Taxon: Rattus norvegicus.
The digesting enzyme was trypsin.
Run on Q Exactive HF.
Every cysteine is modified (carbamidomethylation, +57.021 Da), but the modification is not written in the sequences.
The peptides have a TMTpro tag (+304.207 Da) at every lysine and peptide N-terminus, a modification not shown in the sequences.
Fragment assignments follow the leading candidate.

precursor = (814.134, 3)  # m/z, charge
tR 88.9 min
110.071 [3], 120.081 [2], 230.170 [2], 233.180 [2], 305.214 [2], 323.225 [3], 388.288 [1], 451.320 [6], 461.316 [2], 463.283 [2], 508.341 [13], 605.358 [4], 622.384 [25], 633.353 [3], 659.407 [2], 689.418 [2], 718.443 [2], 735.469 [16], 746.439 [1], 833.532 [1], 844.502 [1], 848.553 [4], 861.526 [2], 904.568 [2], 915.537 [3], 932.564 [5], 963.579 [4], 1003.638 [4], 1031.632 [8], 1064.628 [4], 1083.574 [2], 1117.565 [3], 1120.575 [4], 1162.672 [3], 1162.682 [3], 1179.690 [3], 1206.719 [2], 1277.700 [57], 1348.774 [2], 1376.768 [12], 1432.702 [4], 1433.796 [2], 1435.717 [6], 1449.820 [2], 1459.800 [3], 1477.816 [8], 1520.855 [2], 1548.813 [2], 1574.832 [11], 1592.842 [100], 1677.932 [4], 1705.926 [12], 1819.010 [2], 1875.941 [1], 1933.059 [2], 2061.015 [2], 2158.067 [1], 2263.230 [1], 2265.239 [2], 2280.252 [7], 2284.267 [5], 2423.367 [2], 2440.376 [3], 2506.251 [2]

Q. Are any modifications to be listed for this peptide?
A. No.

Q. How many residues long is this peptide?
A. 17 residues in total.

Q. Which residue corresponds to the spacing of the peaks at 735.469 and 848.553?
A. The interval measures 113.084 and matches leucine or isoleucine (L/I), residue mass 113.084.

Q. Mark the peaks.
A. b12 at 1592.84, b9 at 1277.70, y3 at 622.38, y4 at 735.47, y2 at 508.34, b13 at 1705.93, b10 at 1376.77, b12-18 at 1574.83, b7 at 1031.63, b11 at 1477.82, y1 at 451.32, b6 at 932.56, a7 at 1003.64, a13 at 1677.93, y5 at 848.55, y6 at 963.58, y7 at 1064.63, y3-17 at 605.36, b8 at 1162.67, prec at 2440.38, b6-17 at 915.54, b11-18 at 1459.80, whole tag at 305.21, imm(F) at 120.08, a10 at 1348.77, b14 at 1819.01, y4-17 at 718.44, a6 at 904.57, b1 at 461.32, b5 at 861.53, a11 at 1449.82, b15 at 1933.06, b5-17 at 844.50, a5 at 833.53

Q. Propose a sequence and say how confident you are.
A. RPFGVAVMDVTDIINGK (firm)